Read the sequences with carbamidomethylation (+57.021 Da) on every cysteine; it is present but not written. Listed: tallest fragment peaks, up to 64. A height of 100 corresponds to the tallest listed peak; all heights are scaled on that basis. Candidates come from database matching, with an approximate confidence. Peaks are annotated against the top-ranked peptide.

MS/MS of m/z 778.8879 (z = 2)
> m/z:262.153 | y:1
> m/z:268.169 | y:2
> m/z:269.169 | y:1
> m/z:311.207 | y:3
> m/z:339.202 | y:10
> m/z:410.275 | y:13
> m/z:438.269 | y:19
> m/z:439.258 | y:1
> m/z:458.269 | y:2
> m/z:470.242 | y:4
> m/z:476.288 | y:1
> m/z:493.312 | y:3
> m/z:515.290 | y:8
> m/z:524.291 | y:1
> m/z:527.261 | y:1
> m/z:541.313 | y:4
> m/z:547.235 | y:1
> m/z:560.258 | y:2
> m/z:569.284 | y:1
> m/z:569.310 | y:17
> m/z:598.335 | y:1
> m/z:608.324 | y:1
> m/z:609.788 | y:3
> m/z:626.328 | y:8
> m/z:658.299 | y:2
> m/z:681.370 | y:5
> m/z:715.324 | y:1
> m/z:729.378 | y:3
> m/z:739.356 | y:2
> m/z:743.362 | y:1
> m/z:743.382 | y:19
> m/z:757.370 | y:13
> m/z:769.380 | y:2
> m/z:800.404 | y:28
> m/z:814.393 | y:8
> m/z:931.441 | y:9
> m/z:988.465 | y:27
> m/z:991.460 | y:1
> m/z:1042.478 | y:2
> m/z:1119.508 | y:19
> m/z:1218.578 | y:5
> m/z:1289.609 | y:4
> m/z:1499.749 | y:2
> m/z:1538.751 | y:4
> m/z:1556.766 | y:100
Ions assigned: y2 (262.153); y4 (458.269); y5 (515.290); y7 (743.382); y8 (800.404); y9 (931.441); y10 (988.465); y11 (1119.508); y11²⁺ (560.258); y12 (1218.578); y12²⁺ (609.788); y13 (1289.609); y15 (1499.749); b3 (268.169); b4 (339.202); b5 (438.269); b6 (569.310); b7 (626.328); b8 (757.370); b9 (814.393); b11 (1042.478); b7-H2O (608.324); b8-H2O (739.356); a4 (311.207); a5 (410.275); a6 (541.313); a7 (598.335); a8 (729.378); p (1556.766)
Peptide call: GPIAVMGMGPMGPVSR
Match confidence: secure, 99%
Monoisotopic mass: 1555.7673 Da
Share of listed intensity explained: 91%
Cleavages seen: 11 of 15
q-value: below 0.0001
Species: Akkermansia muciniphila
Precursor neutral mass: 1555.761 Da
Order not shown by the fragments: P2-I3, P10-M11, P13-V14, S15-R16

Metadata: The biological source of the sample is Akkermansia muciniphila ATCC BAA-835. Digestion of the proteins employed trypsin. These spectra were measured on timsTOF Pro.